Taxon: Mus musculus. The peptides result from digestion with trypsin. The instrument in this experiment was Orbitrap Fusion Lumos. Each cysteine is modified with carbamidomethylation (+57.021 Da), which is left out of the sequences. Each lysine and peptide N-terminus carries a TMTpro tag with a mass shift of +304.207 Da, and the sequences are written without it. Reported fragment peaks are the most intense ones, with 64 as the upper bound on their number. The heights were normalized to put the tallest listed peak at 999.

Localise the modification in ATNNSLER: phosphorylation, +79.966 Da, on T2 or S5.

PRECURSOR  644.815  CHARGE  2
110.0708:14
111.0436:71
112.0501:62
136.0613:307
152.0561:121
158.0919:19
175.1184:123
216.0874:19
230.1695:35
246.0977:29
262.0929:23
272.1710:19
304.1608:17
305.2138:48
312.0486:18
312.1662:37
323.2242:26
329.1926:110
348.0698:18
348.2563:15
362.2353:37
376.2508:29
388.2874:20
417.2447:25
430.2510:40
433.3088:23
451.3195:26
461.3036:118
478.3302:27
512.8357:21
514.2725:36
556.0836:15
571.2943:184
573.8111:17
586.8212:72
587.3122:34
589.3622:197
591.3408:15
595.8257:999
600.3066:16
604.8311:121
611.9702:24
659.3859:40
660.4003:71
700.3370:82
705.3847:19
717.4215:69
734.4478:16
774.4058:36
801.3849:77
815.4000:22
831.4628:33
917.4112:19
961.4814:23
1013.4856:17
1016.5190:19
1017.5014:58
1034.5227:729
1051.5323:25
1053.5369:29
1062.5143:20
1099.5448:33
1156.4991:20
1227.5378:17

The position is S5, as in ATNNS(ph)LER. There is a fit between b3 at 591.3408 and b4 at 705.3847 and S5, and none between b3 at 591.3408 and b4 at 705.3847 and T2.

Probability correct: 99%
Interpreted peaks:
ion	m/z
y1-NH3	158.0919
y1	175.1184
y2	304.1608
cleaved tag	305.2138
a1	348.2563
b1	376.2508
y3	417.2447
b3	591.3408
p-H3PO4^2	595.8257
y5-H3PO4	600.3066
b4	705.3847
b5-H3PO4	774.4058
y7-H3PO4	815.4000